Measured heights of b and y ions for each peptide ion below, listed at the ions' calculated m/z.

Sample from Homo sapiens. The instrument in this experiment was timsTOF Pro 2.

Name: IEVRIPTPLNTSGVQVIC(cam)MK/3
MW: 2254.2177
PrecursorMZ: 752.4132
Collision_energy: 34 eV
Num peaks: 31
438.184 65 y3+
511.262 53 y9++
551.268 55 y4+
561.786 57 y10++
567.338 100 b10++
611.388 17 b5+
617.861 79 b11++
650.336 53 y5+
661.377 62 b12++
689.888 28 b13++
708.440 65 b6+
723.876 36 y13++
739.422 66 b14++
778.395 67 y6+
803.452 33 b15++
809.488 65 b7+
822.926 36 y15++
877.463 14 y7+
879.468 47 y16++
909.528 47 b17++
934.485 51 y8+
1007.053 51 y18++
1019.625 60 b9+
1021.517 38 y9+
1071.574 45 y19++
1122.565 24 y10+
1133.668 49 b10+
1234.715 44 b11+
1236.608 39 y11+
1321.747 45 b12+
1477.837 34 b14+

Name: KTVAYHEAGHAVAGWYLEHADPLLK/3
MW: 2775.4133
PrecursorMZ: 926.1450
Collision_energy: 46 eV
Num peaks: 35
470.334 55 y4+
547.773 62 b10++
583.291 94 b11++
585.361 63 y5+
632.825 85 b12++
656.398 56 y6+
668.344 90 b13++
696.855 100 b14++
700.378 44 b6+
756.896 94 y13++
789.894 99 b15++
793.457 60 y7+
806.430 54 y14++
829.420 55 b7+
900.457 60 b8+
910.478 52 y16++
922.499 23 y8+
927.968 74 b17++
938.989 68 y17++
974.507 72 y18++
1035.583 53 y9+
1061.019 82 b19++
1094.538 93 b10+
1096.537 53 b20++
1107.558 94 y20++
1154.051 89 b21++
1165.575 55 b11+
1198.647 45 y10+
1259.119 67 b23++
1324.666 30 y24++
1335.680 49 b13+
1384.726 57 y11+
1441.747 44 y12+
1512.785 38 y13+
1611.853 60 y14+

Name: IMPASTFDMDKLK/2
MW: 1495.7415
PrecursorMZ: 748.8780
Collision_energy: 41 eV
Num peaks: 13
388.292 42 y3+
503.319 48 y4+
601.301 26 b6+
634.359 57 y5+
748.370 80 b7+
749.386 100 y6+
896.455 8 y7+
997.502 62 y8+
1084.534 60 y9+
1109.464 48 b10+
1155.571 41 y10+
1237.559 43 b11+
1252.624 8 y11+

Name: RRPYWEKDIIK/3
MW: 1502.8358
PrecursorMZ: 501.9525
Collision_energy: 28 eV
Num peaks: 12
260.197 31 y2+
287.166 96 b4++
373.281 52 y3+
444.727 39 b6++
488.308 22 y4+
508.775 5 b7++
566.288 67 b8++
622.830 43 b9++
679.372 100 b10++
888.448 13 b6+
1094.588 28 y8+
1131.569 9 b8+